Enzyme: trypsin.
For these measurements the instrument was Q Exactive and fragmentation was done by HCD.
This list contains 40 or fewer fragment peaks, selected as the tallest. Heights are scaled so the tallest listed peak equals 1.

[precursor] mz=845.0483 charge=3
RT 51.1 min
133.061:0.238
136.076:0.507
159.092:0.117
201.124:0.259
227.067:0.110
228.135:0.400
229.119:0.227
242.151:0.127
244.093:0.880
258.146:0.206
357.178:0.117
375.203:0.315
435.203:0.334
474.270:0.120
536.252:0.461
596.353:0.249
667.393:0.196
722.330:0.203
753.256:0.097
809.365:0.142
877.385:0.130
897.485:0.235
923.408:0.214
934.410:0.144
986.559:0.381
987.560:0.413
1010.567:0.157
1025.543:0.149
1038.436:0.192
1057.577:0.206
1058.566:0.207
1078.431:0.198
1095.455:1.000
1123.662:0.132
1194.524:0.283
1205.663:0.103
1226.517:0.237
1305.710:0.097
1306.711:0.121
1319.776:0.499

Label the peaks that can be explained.
435.203 is y3, 536.252 is y4, 722.330 is y5, 809.365 is y6, 923.408 is y7, 1038.436 is y8, 1095.455 is y9, 1194.524 is y10, 228.135 is b2, 375.203 is b3, 474.270 is b4, 877.385 is b7, 934.410 is b8, 1226.517 is b10, 258.146 is y2-NH3, 1078.431 is y9-NH3, 244.093 is NE internal, 136.076 is Y immonium, 159.092 is W immonium

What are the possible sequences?
VQFVC(cam)NEGYELVGDNSWTC(cam)QK - 0.99

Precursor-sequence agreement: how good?
A theoretical m/z of 845.0423 puts the error at +7.1 ppm.

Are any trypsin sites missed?
None were missed.

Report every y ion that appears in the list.
y3, y4, y5, y6, y7, y8, y9 and y10.

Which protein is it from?
Sushi, von Willebrand factor type A, EGF and pentraxin domain-containing protein 1 (Svep1, A2AVA0), residues 2285 to 2305.